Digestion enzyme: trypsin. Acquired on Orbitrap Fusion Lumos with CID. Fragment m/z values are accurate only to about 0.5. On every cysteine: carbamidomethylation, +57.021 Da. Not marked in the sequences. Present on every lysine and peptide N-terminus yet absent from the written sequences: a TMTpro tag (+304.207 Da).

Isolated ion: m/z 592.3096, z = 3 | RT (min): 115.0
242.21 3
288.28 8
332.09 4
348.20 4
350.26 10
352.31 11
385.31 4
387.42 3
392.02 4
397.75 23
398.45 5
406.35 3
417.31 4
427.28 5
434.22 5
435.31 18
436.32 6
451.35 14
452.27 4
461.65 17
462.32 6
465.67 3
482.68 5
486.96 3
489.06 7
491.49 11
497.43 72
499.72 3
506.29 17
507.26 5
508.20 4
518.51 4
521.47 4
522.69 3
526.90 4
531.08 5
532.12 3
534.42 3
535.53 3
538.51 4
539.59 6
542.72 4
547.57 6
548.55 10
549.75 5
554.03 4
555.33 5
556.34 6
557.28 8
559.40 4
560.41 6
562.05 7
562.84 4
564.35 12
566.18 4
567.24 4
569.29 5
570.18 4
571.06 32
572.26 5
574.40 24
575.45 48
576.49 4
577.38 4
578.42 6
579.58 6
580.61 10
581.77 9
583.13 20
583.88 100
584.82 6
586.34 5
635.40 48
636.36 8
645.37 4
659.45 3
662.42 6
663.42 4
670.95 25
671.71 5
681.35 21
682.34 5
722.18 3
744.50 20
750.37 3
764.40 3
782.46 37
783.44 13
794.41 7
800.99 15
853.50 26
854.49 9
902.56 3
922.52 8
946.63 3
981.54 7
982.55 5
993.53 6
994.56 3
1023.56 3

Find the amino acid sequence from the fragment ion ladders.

From precursor m/z 592.3096 and charge 3+, the neutral mass comes to 1773.907 Da.

y ladder from the C-terminus, baseline water + proton = 19.018:
y2 288.28: +269.26 = maybe L/I + R; order not shown
y3 435.31: +147.03 = F
y4 506.29: +70.98 = A
y5 635.40: +129.11 = E
y6 782.46: +147.06 = F
y7 853.50: +71.04 = A
y8 981.54: +128.04 = Q
Subtract the last y ion from the whole peptide (MH+): 793.37 = maybe G + K(+304.21), after taking off the terminal +304.21; order not shown

b ladder as read from the N-terminus, with a proton (1.007) as the base:
b1 434.22: +433.21 = E with the terminal +304.21
b3 681.35: +247.13 = maybe C(+57.02) + S; order not shown
b4 794.41: +113.06 = L/I
b5 922.52: +128.11 = Q
b6 993.53: +71.01 = A

What the steps support is E[gap 247.13]LQAFEAF[gap 269.26]; they leave the rest open. I and L are not distinguished.

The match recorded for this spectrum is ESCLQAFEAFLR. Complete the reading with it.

247.13: SC[+57.0215], 247.063 by calculation
269.26: LR, 269.185 by calculation
The peptide's calculated mass is 1773.904 Da.

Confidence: 0.99
Peak annotations: 288.28 = y(2), 397.75 = b(4)^2, 427.28 = y(7)^2, 434.22 = b(1), 435.31 = y(3), 436.32 = y(3) isotope, 491.49 = y(8)^2, 497.43 = b(6)^2, 506.29 = y(4), 507.26 = y(4) isotope, 571.06 = b(7)^2, 635.40 = y(5), 636.36 = y(5) isotope, 670.95 = b(9)^2, 681.35 = b(3), 682.34 = b(3) isotope, 744.50 = b(10)^2, 782.46 = y(6), 783.44 = y(6) isotope, 794.41 = b(4), 800.99 = b(11)^2, 853.50 = y(7), 854.49 = y(7) isotope, 922.52 = b(5), 981.54 = y(8), 982.55 = y(8) isotope, 993.53 = b(6), 994.56 = b(6) isotope